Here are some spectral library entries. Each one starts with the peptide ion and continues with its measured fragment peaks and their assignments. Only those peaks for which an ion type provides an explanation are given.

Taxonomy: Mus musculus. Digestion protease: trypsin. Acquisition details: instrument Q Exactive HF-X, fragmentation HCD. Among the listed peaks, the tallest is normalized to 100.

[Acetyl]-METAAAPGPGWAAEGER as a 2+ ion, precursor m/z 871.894
155.082 8 PG internal
175.119 21 y1
258.109 7 AEG internal
303.101 9 b2
361.184 8 y3
386.138 31 b3-H2O
404.148 15 b3
457.176 57 b4-H2O
475.186 43 b4
486.731 5 y9^2
546.223 29 b5
561.265 5 y5
563.767 14 y11^2
632.295 7 y6
972.454 8 y9
1126.529 100 y11
1197.567 13 y12
1268.605 12 y13
Match confidence: very high

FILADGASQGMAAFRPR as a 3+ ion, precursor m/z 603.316
175.119 14 y1
233.165 95 a2
261.160 42 b2
272.172 13 y2
300.153 2 LAD internal
357.176 3 LADG internal
374.245 5 b3
453.238 2 y8^2
560.787 8 y10^2
596.305 5 y11^2
624.816 67 y12^2
682.329 36 y13^2
717.848 54 y14^2
774.391 100 y15^2
830.931 4 y16^2
888.453 8 y8-NH3
905.473 5 y8
Match confidence: very high

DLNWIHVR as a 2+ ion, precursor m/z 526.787
86.097 100 immonium L/I
87.056 11 immonium N
88.040 6 a1
110.072 14 immonium H
175.119 22 y1
201.123 67 a2
229.118 20 b2
273.134 6 NW-CO internal
274.187 8 y2
301.130 3 NW internal
343.161 13 b3
347.197 3 y5-NH3^2
411.246 27 y3
412.729 6 y6^2
518.274 6 parent-NH3^2
524.331 25 y4
710.409 17 y5
807.424 3 y6-NH3
824.452 18 y6
Match confidence: very high

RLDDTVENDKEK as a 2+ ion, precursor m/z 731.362
102.055 10 immonium E
129.102 100 y1-H2O
130.087 11 y1-NH3
147.113 29 y1
244.129 18 DK internal
258.144 44 y2-H2O
276.156 46 y2
385.219 36 b3
386.236 8 y3-H2O
404.250 46 y3
487.213 9 ENDK internal
500.246 72 b4
519.280 11 y4
649.304 27 b11-H2O^2
658.309 74 b11^2
722.359 71 parent-H2O^2
722.854 100 parent-NH3^2
829.405 45 b7
943.446 24 b8
962.475 39 y8
1058.474 86 b9
1077.509 11 y9
1186.572 38 b10
Match confidence: very high